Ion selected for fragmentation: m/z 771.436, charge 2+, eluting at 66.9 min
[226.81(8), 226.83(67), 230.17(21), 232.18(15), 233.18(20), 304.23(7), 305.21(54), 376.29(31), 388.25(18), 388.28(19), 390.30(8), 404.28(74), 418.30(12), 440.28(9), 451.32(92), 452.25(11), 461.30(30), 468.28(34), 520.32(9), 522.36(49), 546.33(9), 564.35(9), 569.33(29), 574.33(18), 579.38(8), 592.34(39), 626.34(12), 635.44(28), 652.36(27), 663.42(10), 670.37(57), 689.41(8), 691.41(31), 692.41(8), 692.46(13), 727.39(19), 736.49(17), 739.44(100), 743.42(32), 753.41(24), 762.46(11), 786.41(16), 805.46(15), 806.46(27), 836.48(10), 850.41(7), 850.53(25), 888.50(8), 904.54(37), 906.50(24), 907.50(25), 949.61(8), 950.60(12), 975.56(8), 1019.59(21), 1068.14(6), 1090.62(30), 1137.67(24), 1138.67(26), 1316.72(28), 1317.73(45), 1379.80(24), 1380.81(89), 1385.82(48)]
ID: [TMTpro]-M[Oxidation]WPDLQK[TMTpro] (high)
Mods: a TMTpro tag on the N-terminus, oxidation on M1 and a TMTpro tag on K7
Calculated mass: 1540.8569 Da
Backbone bonds with an ion: 5 of 6
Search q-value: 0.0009
Observed mass: 1540.857 Da
Residues the ladder does not order: P3-D4
Fragment ions: tag ion = 305.21, y1 = 451.32, b1 = 452.25, b2-CH4SO = 574.33, y2 = 579.38, y3 = 692.46, precursor-CH4SO++ = 739.44, b4-CH4SO = 786.41, b4 = 850.41, y5 = 904.54, y6 = 1090.62
Likely co-fragmented peptide: [TMTpro]-VGMVNTLAK[TMTpro] [z=2] - b2 = 461.30, y2 = 522.36, b3 = 592.34, y3 = 635.44, b4 = 691.41, y4 = 736.49, b5 = 805.46, y5 = 850.53, b6 = 906.50, y6 = 949.61, b7 = 1019.59, y8 = 1137.67

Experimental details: Digestion was done with trypsin. Tandem mass spectra were obtained on Orbitrap Fusion Lumos.